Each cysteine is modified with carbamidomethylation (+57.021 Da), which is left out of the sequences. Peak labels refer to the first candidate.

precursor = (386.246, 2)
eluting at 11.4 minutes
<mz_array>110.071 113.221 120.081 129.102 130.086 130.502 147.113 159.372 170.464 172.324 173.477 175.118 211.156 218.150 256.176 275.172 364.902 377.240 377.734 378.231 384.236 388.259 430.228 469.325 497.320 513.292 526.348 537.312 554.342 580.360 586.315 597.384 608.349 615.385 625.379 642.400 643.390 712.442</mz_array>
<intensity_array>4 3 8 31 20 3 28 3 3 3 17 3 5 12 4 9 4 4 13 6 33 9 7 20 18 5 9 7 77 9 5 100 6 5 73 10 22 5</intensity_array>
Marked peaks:
y1-H2O+: 129.102
y1-NH3+: 130.086
y1+: 147.113
y2+: 218.150
b2+: 256.176
y3+: 275.172
p-H2O++: 377.240
p-NH3++: 377.734
b3+: 384.236
y4+: 388.259
a4+: 469.325
b4+: 497.320
a5+: 526.348
b5-NH3+: 537.312
b5+: 554.342
a6+: 597.384
b6-NH3+: 608.349
y6+: 615.385
b6+: 625.379
Assignment: RVQLGAK (confidence 99%)
PTMs: none | Formula: C33H62N12O9 | Intensity explained: 79% | From protein: 40S ribosomal protein S4 (rps402, B6K6J1)

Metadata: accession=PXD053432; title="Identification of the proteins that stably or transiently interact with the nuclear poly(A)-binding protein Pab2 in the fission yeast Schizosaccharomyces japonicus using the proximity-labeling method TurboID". The sample was obtained from Schizosaccharomyces japonicus. The study asks which proteins stably or transiently associate with the nuclear poly(A)-binding protein Pab2 in fission yeast Schizosaccharomyces japonicus, as part of work on Pab2's role in centromeric heterochromatin. Biotinylated proteins from a strain expressing Pab2-TurboID were compared with those from the untagged parental strain. Cells lysed in RIPA buffer; biotinylated proteins captured on streptavidin beads, trypsin-digested, desalted on SOLAµ plates; label-free nanoLC-MS/MS (Easy-nLC 1200, 60-min C18 gradient) on Orbitrap Fusion; MaxQuant search. Experimental condition: material: vegetative cells; genotype: parental strain (untagged); treatment: no bait (parental control); extract: streptavidin enrichment of biotinylated proteins. The sample was digested using trypsin. Spectra from Orbitrap Fusion, fragmentation method HCD.